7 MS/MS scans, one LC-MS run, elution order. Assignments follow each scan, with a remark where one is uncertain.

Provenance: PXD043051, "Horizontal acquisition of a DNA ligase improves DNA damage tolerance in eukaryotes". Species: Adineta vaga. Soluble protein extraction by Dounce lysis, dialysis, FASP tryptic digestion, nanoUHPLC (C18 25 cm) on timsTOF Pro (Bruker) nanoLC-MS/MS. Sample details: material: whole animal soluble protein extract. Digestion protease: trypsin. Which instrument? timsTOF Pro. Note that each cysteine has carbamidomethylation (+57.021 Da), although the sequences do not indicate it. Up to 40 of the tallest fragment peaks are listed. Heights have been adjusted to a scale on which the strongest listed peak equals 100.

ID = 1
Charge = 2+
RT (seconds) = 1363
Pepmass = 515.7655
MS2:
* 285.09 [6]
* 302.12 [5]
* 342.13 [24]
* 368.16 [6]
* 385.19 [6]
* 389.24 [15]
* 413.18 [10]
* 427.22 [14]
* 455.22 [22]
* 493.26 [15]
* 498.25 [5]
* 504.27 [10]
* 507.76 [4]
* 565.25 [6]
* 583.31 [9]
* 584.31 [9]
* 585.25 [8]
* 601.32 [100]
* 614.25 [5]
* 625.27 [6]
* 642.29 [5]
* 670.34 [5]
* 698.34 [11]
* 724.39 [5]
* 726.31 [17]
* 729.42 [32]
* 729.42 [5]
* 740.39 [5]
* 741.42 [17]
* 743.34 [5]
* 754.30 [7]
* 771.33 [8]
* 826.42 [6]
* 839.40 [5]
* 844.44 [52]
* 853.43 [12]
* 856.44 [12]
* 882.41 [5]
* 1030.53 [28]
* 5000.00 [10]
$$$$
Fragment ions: 389.24 is y3 | 504.27 is y4 | 601.32 is y5 | 729.42 is y6 | 844.44 is y7 | 302.12 is b2 | 642.29 is b5 | 771.33 is b6 | 583.31 is y5-18 | 413.18 is b3-17 | 625.27 is b5-17 | 754.30 is b6-17 | 743.34 is a6 | 1030.53 is precursor | 342.13 is int. PDE | 455.22 is int. PDEL
Match: WDKPDELK
Confidence: 0.99
Competing matches: none in contention
Error: +3.2 ppm

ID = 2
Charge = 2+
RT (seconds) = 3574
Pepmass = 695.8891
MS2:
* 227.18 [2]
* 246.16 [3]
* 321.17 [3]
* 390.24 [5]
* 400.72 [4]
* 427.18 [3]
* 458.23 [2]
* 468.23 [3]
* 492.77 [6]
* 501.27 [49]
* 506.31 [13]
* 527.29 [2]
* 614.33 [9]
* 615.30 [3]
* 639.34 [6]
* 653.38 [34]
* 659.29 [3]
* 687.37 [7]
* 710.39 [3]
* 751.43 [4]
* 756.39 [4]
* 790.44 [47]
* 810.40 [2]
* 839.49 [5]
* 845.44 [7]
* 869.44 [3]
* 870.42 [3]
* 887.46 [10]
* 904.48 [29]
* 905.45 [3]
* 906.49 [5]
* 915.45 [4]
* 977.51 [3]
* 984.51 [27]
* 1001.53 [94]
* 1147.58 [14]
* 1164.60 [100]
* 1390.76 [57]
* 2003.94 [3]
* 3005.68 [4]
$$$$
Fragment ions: 246.16 is y2 | 506.31 is y4 | 653.38 is y5 | 790.44 is y6 | 904.48 is y7 | 1001.53 is y8 | 501.27 is y8(2+) | 1164.60 is y9 | 639.34 is y10(2+) | 227.18 is b2 | 390.24 is b3 | 887.46 is y7-17 | 984.51 is y8-17 | 1147.58 is y9-17 | 687.37 is precursor-17(2+) | 1390.76 is precursor
Match: LLYPNHFFLAR
Confidence: 0.99
Competing matches: none in contention
Error: +5.7 ppm

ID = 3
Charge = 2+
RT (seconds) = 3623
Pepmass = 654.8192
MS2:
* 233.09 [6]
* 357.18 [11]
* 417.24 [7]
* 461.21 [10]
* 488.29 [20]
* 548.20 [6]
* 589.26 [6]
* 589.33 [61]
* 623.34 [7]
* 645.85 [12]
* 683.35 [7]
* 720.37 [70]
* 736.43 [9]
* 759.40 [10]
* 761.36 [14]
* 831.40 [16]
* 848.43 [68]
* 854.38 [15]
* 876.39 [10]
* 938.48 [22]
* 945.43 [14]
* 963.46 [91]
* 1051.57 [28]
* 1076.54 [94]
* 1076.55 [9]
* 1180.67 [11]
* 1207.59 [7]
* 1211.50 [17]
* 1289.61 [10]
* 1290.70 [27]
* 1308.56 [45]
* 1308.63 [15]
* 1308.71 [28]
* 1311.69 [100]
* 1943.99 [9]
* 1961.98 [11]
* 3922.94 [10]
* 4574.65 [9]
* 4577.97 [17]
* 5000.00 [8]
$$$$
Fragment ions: 417.24 is y3 | 488.29 is y4 | 589.33 is y5 | 720.37 is y6 | 848.43 is y7 | 963.46 is y8 | 1076.54 is y9 | 1207.59 is y10 | 233.09 is b2 | 461.21 is b4 | 589.26 is b5 | 831.40 is y7-17 | 1308.63 is precursor | 357.18 is int. LDQ
Match: TMLDQMTALER
Confidence: 0.99
Competing matches: none in contention
Error: +1.9 ppm

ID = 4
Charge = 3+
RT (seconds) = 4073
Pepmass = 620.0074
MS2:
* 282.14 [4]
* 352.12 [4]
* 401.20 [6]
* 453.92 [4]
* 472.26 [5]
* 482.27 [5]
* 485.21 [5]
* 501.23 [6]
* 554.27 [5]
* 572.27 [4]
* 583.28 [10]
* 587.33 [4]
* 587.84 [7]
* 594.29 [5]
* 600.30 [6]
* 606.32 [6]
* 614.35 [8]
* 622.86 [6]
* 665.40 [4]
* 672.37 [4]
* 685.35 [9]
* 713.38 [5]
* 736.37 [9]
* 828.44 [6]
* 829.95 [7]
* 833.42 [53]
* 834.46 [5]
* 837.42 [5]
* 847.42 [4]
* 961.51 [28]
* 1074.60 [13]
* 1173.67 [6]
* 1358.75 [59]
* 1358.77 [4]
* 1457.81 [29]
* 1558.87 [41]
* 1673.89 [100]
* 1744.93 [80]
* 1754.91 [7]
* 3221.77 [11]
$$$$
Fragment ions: 736.37 is y6 | 833.42 is y7 | 961.51 is y8 | 1074.60 is y9 | 1173.67 is y10 | 587.33 is y10(2+) | 622.86 is y11(2+) | 1358.75 is y12 | 1457.81 is y13 | 1558.87 is y14 | 1673.89 is y15 | 1744.93 is y16 | 401.20 is b4 | 685.35 is b7 | 472.26 is y8-18(2+) | 614.35 is y11-17(2+) | 828.44 is y15-18(2+) | 282.14 is b3-18 | 482.27 is b5-18
Match: LADTVNAVLKPMETLSR
Confidence: 0.99
Competing matches: none in contention
Error: -1.4 ppm

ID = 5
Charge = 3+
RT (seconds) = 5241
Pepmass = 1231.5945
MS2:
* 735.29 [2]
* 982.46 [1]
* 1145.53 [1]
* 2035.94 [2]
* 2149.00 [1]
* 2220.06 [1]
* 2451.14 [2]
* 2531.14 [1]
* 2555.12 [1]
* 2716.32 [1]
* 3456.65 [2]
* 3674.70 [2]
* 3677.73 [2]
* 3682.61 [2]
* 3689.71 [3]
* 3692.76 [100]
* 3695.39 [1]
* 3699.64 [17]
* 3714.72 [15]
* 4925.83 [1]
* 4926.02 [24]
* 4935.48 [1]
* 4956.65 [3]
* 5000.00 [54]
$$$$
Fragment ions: 735.29 is b8 | 2035.94 is b19 | 2149.00 is b20 | 2220.06 is b21 | 3692.76 is precursor
Match: GDSFGEAALQSEETRPFNVIADDPNGVTCLVLDR
Confidence: 0.60
Competing matches: something else (0.40)

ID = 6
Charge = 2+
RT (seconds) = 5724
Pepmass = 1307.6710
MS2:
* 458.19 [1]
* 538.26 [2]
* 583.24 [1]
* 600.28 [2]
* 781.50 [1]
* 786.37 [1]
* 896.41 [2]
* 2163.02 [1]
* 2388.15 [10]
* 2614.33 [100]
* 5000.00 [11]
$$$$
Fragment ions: 538.26 is y4 | 896.41 is y8 | 2163.02 is y19 | 2388.15 is y22 | 2614.33 is precursor
Match: LLPGAPDSLHSLWFAIGSVDSFER
Confidence: 0.60
Competing matches: something else (0.40)

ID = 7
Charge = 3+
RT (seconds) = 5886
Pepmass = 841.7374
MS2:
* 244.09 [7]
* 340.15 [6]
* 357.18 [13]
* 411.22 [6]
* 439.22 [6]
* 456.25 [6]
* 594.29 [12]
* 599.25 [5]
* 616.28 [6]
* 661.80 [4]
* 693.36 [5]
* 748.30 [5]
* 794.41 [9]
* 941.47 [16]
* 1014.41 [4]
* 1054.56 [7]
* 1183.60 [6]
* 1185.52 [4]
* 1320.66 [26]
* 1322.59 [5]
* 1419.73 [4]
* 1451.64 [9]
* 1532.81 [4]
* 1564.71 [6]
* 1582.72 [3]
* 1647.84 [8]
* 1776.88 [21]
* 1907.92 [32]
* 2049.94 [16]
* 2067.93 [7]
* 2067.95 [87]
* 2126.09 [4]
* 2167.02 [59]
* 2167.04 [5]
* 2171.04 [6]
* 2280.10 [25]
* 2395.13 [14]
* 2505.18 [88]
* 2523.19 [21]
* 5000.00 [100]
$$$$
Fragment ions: 594.29 is y5 | 693.36 is y6 | 794.41 is y7 | 941.47 is y8 | 2167.02 is y18 | 2280.10 is y19 | 2395.13 is y20 | 244.09 is b2 | 357.18 is b3 | 1582.72 is b13 | 340.15 is b3-17 | 1564.71 is b13-18 | 2523.19 is precursor
Match: QDIICMEDLVHEVFTVGENFK
Confidence: 0.90
Competing matches: none in contention
Error: +3.3 ppm